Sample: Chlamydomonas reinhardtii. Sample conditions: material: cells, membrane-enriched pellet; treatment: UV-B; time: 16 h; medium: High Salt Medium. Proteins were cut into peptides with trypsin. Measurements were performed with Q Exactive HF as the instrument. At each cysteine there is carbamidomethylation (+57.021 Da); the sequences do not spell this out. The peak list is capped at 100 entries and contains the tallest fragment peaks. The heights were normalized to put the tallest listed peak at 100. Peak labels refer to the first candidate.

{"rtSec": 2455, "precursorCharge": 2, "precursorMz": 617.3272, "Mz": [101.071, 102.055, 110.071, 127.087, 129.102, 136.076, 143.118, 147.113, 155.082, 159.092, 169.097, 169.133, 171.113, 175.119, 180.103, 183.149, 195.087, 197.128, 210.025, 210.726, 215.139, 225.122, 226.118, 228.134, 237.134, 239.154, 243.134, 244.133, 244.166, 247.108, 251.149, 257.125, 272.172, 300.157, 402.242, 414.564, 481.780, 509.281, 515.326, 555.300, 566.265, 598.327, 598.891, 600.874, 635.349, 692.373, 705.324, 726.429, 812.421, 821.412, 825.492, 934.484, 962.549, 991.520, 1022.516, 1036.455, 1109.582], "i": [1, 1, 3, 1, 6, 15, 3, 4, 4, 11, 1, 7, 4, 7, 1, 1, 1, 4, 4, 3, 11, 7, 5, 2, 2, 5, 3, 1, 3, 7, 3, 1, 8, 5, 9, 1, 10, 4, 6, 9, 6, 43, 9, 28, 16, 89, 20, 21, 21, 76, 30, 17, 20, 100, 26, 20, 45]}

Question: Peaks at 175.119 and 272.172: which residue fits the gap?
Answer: A residue mass of 97.053, that of proline (P), matches the observed gap of 97.053.

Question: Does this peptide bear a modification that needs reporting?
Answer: No, nothing to report.

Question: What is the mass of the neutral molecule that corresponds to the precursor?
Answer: In daltons, 1232.640, from (m/z − 1.00728) × 2.

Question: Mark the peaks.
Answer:
ion	m/z
y1 +R	175.119
y2 +P	272.172
y5 +SYI	635.349
y6 +G	692.373
y7 +E	821.412
y9 +GL	991.520
b2 +EL	243.134
b3 +G	300.157
b2-H2O	225.122
a1	102.055
a2	215.139
int LG-CO	143.118
int LG	171.113
immonium Y	136.076

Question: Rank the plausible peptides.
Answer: ELGLEGSYIPR
Certainty: confident

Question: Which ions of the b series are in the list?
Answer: b2 and b3.

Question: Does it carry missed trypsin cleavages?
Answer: The peptide contains none.

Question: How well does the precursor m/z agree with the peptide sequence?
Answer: With a calculated m/z of 617.3273, the error comes to -0.2 ppm.

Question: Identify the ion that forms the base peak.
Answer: The peak at m/z 991.520 is y9: the last 9 residues (GLEGSYIPR), charge 1+.